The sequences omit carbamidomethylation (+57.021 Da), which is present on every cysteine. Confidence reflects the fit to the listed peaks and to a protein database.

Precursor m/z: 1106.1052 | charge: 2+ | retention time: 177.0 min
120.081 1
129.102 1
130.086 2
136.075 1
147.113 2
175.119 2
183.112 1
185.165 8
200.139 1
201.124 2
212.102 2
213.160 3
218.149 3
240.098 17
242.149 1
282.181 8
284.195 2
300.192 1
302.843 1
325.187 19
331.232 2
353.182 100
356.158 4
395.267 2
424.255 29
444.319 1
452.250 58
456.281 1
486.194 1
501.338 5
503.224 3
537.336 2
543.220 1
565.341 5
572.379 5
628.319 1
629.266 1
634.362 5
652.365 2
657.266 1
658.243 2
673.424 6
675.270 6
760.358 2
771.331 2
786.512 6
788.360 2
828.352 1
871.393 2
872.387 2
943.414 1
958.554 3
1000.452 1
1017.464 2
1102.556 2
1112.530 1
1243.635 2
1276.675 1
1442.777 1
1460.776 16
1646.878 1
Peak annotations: y1 at 147.113, y2 at 218.149, y3 at 331.232, y4 at 444.319, y5 at 501.338, y6 at 572.379, y7 at 673.424, y8 at 786.512, y10 at 958.554, y13 at 1276.675, y15 at 1460.776, y17 at 1646.878, b2 at 240.098, b3 at 353.182, b4 at 452.250, b5 at 565.341, b6 at 652.365, y1-H2O at 129.102, y1-NH3 at 130.086, y2-H2O at 200.139, y2-NH3 at 201.124, y15-H2O at 1442.777, b6-H2O at 634.362, a2 at 212.102, a3 at 325.187, a4 at 424.255, a5 at 537.336, int. LV-CO at 185.165, int. LV at 213.160, int. QL at 242.149, int. VIS-H2O at 282.181, int. GLL at 284.195, int. VIS at 300.192, int. PSGN at 356.158, int. PSGNF at 503.224, Imm-F at 120.081
Possible peptides:
1. [Gln->pyro-Glu]-QQLVISVPSGNFGDLTAGLLAK, 99%
Modifications: cyclisation to pyroglutamate on the N-terminus
Chemical formula: C100H163N25O31
Monoisotopic mass: 2210.1947 Da
Mass error: +0.5 ppm
Matched intensity: 89%
Bond coverage: 16 of 21
Organism: Proteus mirabilis
Residues whose order the peaks leave open: Q1-Q2, P8-S9, G10-F12, G13-D14

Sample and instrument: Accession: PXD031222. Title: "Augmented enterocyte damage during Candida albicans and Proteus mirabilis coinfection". Species in the dataset: Candida albicans and Proteus mirabilis HI4320. Sample conditions: strain: HI4320; medium: KBM cell culture medium; treatment: none (unconditioned medium); time: 5 h. The peptides come from proteins digested with trypsin. Acquired on Q Exactive HF.